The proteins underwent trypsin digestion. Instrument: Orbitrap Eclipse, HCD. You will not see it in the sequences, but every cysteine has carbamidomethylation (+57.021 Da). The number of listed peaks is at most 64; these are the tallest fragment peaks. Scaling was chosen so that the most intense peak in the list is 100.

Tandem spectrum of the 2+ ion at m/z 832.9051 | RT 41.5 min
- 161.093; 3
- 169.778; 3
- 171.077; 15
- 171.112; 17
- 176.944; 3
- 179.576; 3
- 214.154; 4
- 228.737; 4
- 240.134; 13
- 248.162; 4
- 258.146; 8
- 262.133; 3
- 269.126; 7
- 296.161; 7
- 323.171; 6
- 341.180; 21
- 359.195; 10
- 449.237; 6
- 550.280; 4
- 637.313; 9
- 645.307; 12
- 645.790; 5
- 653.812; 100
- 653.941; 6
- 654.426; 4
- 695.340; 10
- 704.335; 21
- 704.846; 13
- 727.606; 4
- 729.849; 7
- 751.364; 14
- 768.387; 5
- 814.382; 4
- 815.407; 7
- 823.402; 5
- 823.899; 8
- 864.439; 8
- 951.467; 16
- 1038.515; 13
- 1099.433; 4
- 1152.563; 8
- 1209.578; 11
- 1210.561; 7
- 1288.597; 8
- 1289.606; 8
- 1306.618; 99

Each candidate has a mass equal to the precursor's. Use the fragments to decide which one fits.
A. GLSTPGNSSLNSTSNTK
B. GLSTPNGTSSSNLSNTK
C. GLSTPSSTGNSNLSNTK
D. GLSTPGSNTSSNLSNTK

Answer: A

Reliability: high, 99%
Ions assigned:
  171.112 b2
  240.134 b3-H2O
  248.162 y2
  258.146 b3
  269.126 int. PGN
  341.180 b4-H2O
  359.195 b4
  449.237 y4
  550.280 y5
  637.313 y6
  645.307 y13-NH3++
  653.812 y13++
  695.340 y14-H2O++
  704.335 y14++
  751.364 y7
  823.899 prec-H2O++
  864.439 y8
  951.467 y9
  1038.515 y10
  1152.563 y11
  1209.578 y12
  1288.597 y13-H2O
  1289.606 y13-NH3
  1306.618 y13